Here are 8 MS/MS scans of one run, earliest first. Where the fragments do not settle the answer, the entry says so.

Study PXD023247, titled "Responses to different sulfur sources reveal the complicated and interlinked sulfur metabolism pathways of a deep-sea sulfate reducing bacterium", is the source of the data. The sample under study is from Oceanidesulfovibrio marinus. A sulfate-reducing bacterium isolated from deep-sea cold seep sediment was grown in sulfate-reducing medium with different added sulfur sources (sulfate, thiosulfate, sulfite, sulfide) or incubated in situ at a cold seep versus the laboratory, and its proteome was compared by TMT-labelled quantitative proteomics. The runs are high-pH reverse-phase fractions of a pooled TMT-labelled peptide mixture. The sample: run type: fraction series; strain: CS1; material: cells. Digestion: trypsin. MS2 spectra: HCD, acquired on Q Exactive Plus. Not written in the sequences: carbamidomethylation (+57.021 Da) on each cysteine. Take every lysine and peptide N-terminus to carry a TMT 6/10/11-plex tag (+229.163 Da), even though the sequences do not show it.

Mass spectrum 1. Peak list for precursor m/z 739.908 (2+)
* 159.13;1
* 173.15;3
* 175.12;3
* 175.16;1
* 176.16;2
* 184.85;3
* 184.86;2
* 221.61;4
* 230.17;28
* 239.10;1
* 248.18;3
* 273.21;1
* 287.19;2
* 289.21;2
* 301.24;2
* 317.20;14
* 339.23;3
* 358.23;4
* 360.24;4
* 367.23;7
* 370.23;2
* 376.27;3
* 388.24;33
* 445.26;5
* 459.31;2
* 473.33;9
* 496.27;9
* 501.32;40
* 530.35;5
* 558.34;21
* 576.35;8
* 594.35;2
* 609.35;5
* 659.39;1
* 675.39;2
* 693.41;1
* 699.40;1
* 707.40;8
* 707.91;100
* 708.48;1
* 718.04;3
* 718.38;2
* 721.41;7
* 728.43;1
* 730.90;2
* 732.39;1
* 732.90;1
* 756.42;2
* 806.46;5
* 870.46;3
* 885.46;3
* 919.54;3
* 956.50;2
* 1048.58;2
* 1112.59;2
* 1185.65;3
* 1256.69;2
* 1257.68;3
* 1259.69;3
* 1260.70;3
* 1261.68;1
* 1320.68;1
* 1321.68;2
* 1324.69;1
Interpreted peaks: intact tag = 230.17; a1 = 339.23; b1 = 367.23; y1 = 376.27; y2-CH4SO = 459.31; b2 = 496.27; y3-CH4SO = 530.35; y3 = 594.35; b3 = 609.35; y4-CH4SO = 659.39; parent-CH4SO(2+) = 707.91; a4 = 728.43; parent-H2O(2+) = 730.90; b4 = 756.42; y5-CH4SO = 806.46; y5 = 870.46; b5 = 885.46; y6-CH4SO = 919.54; b6 = 956.50; y7-CH4SO = 1048.58; y7 = 1112.59
Peptide call: HEIFEAM[+15.9949]K (very likely, 90%)
PTMs: oxidation on M7
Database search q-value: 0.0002
Order taken from the database: none

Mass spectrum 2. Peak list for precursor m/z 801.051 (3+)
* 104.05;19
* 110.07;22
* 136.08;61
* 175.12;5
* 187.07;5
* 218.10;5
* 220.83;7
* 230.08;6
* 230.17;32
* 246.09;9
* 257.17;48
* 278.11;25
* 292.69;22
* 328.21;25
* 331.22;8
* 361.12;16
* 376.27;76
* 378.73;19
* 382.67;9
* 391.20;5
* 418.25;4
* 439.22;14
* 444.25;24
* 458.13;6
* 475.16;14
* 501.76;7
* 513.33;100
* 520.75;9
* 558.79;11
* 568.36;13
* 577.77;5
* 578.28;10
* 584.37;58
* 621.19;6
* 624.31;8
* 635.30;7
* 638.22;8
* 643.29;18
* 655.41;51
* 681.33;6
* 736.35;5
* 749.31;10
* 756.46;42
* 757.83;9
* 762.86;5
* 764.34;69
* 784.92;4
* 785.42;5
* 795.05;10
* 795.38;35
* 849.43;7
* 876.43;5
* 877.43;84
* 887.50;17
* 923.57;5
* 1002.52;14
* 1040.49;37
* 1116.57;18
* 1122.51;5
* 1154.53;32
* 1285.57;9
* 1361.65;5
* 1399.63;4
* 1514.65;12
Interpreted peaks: imm. M = 104.05; imm. H = 110.07; imm. Y = 136.08; internal GE = 187.07; internal NM-CO = 218.10; internal ND = 230.08; intact tag = 230.17; internal NM = 246.09; y2(2+) = 257.17; internal YN = 278.11; y3(2+) = 292.69; y4(2+) = 328.21; b1 = 331.22; internal MND = 361.12; y1 = 376.27; y5(2+) = 378.73; internal IYN = 391.20; b2 = 418.25; y6(2+) = 444.25; internal NMND = 475.16; y7(2+) = 501.76; y2 = 513.33; y8(2+) = 558.79; b3 = 578.28; y3 = 584.37; y9(2+) = 624.31; b4 = 635.30; y4 = 655.41; y10(2+) = 681.33; a5 = 736.35; y5 = 756.46; y11(2+) = 762.86; b5 = 764.34; parent-H2O(3+) = 795.05; parent-NH3(3+) = 795.38; a6 = 849.43; b6 = 877.43; y6 = 887.50; y7 = 1002.52; b7 = 1040.49; y8 = 1116.57; b8 = 1154.53; b9 = 1285.57; y10 = 1361.65; b11 = 1514.65
Peptide call: TSCGEIYNMNDMTAAHK (near certain, 99%)
PTMs: only the fixed ones
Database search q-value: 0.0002
Order taken from the database: none

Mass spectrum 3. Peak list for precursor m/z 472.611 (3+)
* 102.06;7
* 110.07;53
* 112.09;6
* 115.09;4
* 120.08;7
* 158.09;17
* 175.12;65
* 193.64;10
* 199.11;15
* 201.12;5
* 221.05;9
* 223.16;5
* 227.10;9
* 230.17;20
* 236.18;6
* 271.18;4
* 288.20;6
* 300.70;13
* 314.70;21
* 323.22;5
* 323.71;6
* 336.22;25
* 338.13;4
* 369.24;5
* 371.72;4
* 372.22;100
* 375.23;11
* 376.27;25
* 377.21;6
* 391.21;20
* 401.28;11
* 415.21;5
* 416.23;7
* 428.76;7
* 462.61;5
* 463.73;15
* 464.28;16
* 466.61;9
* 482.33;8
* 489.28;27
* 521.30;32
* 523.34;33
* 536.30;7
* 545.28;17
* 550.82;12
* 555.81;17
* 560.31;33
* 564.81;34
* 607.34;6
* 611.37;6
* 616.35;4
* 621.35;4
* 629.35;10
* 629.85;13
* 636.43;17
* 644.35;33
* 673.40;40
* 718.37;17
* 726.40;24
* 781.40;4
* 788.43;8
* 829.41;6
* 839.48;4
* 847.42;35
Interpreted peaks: imm. E = 102.06; imm. R-NH3 = 112.09; y1-NH3 = 158.09; y1 = 175.12; b1(2+) = 193.64; internal SL = 201.12; intact tag = 230.17; y2-NH3 = 271.18; y2 = 288.20; b3(2+) = 314.70; b4(2+) = 372.22; y3 = 375.23; b5(2+) = 428.76; b6(2+) = 464.28; parent-H2O(3+) = 466.61; b2-NH3 = 482.33; y4 = 489.28; b7(2+) = 521.30; b8-H2O(2+) = 555.81; y5 = 560.31; b8(2+) = 564.81; b3-NH3 = 611.37; b9(2+) = 621.35; y6 = 673.40; b4-NH3 = 726.40; y7 = 788.43; b5-NH3 = 839.48
Peptide call: RLEDLANSLR (near certain, 99%)
PTMs: only the fixed ones
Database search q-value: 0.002
Order taken from the database: L2-E3

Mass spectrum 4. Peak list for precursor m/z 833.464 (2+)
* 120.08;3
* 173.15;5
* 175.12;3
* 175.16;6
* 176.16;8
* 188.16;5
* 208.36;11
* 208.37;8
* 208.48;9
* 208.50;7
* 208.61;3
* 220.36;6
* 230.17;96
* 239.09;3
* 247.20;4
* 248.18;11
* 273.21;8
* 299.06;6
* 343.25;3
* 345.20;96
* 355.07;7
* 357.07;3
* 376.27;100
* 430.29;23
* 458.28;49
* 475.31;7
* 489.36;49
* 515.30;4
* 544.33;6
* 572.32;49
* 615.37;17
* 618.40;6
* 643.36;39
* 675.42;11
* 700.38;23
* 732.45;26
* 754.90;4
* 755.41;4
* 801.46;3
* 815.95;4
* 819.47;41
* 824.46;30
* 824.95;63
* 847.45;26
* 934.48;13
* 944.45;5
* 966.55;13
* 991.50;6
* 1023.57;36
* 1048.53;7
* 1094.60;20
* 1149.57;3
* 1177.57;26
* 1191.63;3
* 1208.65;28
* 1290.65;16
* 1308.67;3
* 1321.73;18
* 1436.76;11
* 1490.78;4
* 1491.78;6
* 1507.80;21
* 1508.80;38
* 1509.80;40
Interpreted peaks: imm. F = 120.08; intact tag = 230.17; b1 = 345.20; y1 = 376.27; a2 = 430.29; b2 = 458.28; y2 = 489.36; a3 = 544.33; b3 = 572.32; a4 = 615.37; y3 = 618.40; b4 = 643.36; y4 = 675.42; b5 = 700.38; y5 = 732.45; y6-H2O = 801.46; y6 = 819.47; parent-H2O(2+) = 824.46; parent-NH3(2+) = 824.95; b6 = 847.45; b7 = 934.48; y7 = 966.55; b8 = 991.50; y8 = 1023.57; b9 = 1048.53; y9 = 1094.60; a10 = 1149.57; b10 = 1177.57; y10-NH3 = 1191.63; y10 = 1208.65; b11 = 1290.65; y11 = 1321.73
Peptide call: DINAGFSGGEIK (near certain, 99%)
PTMs: only the fixed ones
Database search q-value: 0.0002
Order taken from the database: none

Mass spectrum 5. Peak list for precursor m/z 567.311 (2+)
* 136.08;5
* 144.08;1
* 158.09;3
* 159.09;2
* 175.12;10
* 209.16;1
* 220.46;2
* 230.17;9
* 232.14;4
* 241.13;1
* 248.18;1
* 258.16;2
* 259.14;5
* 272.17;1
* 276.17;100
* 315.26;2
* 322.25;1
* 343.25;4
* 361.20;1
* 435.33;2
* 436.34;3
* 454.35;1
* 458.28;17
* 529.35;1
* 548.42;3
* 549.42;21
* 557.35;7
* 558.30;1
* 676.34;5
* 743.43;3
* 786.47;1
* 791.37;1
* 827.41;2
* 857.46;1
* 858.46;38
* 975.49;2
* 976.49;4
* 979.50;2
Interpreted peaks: y1-NH3 = 158.09; imm. W = 159.09; y1 = 175.12; intact tag = 230.17; y2-H2O = 258.16; y2-NH3 = 259.14; y2 = 276.17; a1 = 315.26; b1 = 343.25; b2 = 458.28; a3 = 529.35; b3 = 557.35; parent-H2O(2+) = 558.30; y5 = 676.34; b4 = 743.43; y6 = 791.37; b5 = 858.46
Peptide call: LDVWDTR (near certain, 99%)
PTMs: only the fixed ones
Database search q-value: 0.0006
Order taken from the database: none

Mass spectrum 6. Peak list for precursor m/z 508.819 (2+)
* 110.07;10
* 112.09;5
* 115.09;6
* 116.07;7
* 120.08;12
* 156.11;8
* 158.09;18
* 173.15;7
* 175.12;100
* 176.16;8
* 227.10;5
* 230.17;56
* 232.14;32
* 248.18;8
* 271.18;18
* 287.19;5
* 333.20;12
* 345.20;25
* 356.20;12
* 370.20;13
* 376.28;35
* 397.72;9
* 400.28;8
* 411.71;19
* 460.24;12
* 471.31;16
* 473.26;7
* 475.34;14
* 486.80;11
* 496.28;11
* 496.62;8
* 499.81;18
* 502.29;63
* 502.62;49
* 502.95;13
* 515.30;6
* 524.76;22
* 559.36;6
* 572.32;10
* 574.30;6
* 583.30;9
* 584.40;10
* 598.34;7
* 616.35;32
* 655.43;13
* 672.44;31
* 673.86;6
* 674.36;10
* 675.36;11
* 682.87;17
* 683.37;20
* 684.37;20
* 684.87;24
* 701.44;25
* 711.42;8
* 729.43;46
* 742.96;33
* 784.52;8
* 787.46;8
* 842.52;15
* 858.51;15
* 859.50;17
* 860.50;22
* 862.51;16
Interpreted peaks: imm. R-NH3 = 112.09; y1-NH3 = 158.09; y1 = 175.12; intact tag = 230.17; y2-NH3 = 271.18; b1 = 345.20; parent-H2O(2+) = 499.81; b3 = 515.30; y5 = 559.36; b4-H2O = 598.34; b4 = 616.35; y6 = 672.44; a5 = 701.44; b5-H2O = 711.42; b5 = 729.43; b6 = 842.52
Peptide call: DLGTLLR (near certain, 99%)
PTMs: only the fixed ones
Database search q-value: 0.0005
Order taken from the database: none

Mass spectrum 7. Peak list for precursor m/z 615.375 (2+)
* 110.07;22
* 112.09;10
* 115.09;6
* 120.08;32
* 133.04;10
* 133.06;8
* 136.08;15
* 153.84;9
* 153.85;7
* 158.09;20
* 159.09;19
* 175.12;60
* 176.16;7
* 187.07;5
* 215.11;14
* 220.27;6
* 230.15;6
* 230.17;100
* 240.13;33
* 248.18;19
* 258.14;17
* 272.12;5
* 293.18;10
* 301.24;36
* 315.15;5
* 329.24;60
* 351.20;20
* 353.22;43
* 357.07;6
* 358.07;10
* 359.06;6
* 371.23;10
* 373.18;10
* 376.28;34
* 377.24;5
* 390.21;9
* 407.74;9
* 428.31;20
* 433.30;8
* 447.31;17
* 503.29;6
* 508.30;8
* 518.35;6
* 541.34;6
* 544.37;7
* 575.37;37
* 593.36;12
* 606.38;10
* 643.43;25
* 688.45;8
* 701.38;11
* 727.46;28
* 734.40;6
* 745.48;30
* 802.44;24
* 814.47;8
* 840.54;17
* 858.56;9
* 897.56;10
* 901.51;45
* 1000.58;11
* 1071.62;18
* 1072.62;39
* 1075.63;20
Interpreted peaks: imm. R-NH3 = 112.09; y1-NH3 = 158.09; y1 = 175.12; y2-NH3 = 215.11; intact tag = 230.17; a1 = 301.24; b1 = 329.24; y4-NH3 = 373.18; y4 = 390.21; b2 = 428.31; y5 = 503.29; b5 = 727.46; y8 = 802.44; b6 = 840.54; b7 = 897.56; y9 = 901.51
Peptide call: VVGELLGTGR (near certain, 99%)
PTMs: only the fixed ones
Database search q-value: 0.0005
Order taken from the database: G3-L5, T8-G9

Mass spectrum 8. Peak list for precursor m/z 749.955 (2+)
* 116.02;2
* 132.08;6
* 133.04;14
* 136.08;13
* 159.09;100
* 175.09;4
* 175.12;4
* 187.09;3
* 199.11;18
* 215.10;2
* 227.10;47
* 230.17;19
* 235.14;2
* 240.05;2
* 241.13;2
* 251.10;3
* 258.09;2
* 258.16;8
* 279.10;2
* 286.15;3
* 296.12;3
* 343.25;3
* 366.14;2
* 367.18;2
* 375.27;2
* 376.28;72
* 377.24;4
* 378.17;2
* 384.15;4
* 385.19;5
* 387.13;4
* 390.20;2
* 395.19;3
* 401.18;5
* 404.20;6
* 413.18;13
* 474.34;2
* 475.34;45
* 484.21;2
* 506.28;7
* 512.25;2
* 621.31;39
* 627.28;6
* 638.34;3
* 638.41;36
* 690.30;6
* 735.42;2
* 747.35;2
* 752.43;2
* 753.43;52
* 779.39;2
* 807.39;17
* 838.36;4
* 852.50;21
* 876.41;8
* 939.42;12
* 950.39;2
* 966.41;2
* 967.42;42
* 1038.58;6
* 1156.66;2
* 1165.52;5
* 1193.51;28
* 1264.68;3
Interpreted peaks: y1 = 175.12; intact tag = 230.17; b1 = 343.25; b4-H2O = 638.41; y10 = 1156.66
Peptide call: LIEAEALELIR (toss-up, 60%)